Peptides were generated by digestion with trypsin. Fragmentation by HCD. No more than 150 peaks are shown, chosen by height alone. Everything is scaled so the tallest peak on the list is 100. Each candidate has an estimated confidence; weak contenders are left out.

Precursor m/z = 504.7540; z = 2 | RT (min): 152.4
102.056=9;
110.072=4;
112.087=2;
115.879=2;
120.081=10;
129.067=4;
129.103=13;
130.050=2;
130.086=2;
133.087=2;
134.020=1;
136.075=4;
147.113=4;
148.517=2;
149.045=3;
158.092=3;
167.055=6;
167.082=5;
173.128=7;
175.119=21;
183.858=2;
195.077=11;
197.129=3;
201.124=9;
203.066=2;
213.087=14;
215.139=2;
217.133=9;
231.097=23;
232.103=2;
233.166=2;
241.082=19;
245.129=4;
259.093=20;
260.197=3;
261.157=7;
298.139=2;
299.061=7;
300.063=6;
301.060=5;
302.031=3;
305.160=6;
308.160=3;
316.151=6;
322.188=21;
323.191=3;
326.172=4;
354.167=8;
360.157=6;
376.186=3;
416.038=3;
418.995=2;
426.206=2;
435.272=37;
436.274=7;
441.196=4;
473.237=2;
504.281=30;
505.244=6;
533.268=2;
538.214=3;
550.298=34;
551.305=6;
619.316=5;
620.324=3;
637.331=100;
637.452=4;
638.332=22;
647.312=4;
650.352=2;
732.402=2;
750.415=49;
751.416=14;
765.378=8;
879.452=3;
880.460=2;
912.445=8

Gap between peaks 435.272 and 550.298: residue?
The interval measures 115.026 and matches aspartate (D), residue mass 115.027.

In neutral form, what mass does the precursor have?
1007.493 Da [(m/z − 1.00728) × 2].

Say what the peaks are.
y1 +R: 175.119
y2 +F: 322.188
y3 +L: 435.272
y4 +D: 550.298
y5 +S: 637.331
y6 +L: 750.415
y7 +E: 879.452
b2 +EE: 259.093
y1-17: 158.092
y2-17: 305.160
y4-17: 533.268
y5-18: 619.316
y6-18: 732.402
b2-18: 241.082
b3-18: 354.167
b4-18: 441.196
a1: 102.056
a2: 231.097
internal-LS-28: 173.128
internal-LS: 201.124
internal-SD: 203.066
internal-LSD-18: 298.139
internal-LSD: 316.151
internal-DLF: 376.186
imm. R-17: 112.087
imm. F: 120.081
a2 M+1: 232.103
y2 M+1: 323.191
y3 M+1: 436.274
y4 M+1: 551.305
y5-18 M+1: 620.324
y5 M+1: 638.332
y6 M+1: 751.416
y7 M+1: 880.460

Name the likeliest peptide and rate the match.
EELSDLFR, 0.99

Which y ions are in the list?
y1, y2, y3, y4, y5, y6 and y7.

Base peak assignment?
Ion y5 is the peak at m/z 637.331: the last 5 residues (SDLFR), charge 1+.